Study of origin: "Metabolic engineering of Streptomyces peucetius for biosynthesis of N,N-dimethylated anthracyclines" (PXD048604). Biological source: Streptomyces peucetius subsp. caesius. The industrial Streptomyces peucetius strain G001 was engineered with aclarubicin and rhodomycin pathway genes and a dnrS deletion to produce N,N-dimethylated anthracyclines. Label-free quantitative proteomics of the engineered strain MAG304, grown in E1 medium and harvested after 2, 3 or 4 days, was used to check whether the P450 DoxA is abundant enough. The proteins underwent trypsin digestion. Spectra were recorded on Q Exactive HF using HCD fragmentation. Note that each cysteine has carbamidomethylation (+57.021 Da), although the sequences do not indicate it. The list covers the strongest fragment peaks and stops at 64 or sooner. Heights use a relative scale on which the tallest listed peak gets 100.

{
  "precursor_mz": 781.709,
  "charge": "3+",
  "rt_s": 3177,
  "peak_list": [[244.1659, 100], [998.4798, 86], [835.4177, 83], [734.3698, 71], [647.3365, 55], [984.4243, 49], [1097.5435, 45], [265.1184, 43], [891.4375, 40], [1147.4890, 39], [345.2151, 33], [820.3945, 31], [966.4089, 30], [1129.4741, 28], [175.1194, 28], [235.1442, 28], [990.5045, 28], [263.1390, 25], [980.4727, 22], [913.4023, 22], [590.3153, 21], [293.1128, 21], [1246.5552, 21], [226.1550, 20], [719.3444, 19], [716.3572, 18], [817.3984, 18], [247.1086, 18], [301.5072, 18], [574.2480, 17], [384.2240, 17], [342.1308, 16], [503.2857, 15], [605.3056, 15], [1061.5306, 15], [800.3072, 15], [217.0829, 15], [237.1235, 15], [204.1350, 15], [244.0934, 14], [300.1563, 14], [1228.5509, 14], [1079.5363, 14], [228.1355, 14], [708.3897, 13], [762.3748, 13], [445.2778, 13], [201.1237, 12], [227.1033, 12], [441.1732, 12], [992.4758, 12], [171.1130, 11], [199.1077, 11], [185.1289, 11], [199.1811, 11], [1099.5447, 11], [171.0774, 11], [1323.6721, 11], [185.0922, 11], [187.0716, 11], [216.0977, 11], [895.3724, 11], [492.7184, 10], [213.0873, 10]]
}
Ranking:
#1 TDGGAGPEDLAYVVYTSGSTGTPK (99%)
Mods: none
Formula: C101H155N25O39
Calculated mass: 2342.0914 Da
Precursor neutral mass: 2342.105 Da
Labelled peaks:
| m/z | ion |
|---|---|
| 244.1659 | y2+ |
| 345.2151 | y3+ |
| 503.2857 | y5+ |
| 590.3153 | y6+ |
| 647.3365 | y7+ |
| 734.3698 | y8+ |
| 835.4177 | y9+ |
| 998.4798 | y10+ |
| 1097.5435 | y11+ |
| 217.0829 | b2+ |
| 800.3072 | b9+ |
| 913.4023 | b10+ |
| 984.4243 | b11+ |
| 1147.4890 | b12+ |
| 1246.5552 | b13+ |
| 226.1550 | y2-H2O+ |
| 384.2240 | y4-H2O+ |
| 716.3572 | y8-H2O+ |
| 817.3984 | y9-H2O+ |
| 980.4727 | y10-H2O+ |
| 1079.5363 | y11-H2O+ |
| 441.1732 | b6-H2O+ |
| 895.3724 | b10-H2O+ |
| 966.4089 | b11-H2O+ |
| 1129.4741 | b12-H2O+ |
| 1228.5509 | b13-H2O+ |
| 171.1130 | internal-TP-CO |
| 185.1289 | internal-LA |
| 199.1077 | internal-TP |
| 227.1033 | internal-PE |
| 235.1442 | internal-YV-CO |
| 237.1235 | internal-YT-CO |
| 247.1086 | internal-YT-H2O |
| 263.1390 | internal-YV |
| 265.1184 | internal-YT |
| 300.1563 | internal-DLA |
| 342.1308 | internal-PED |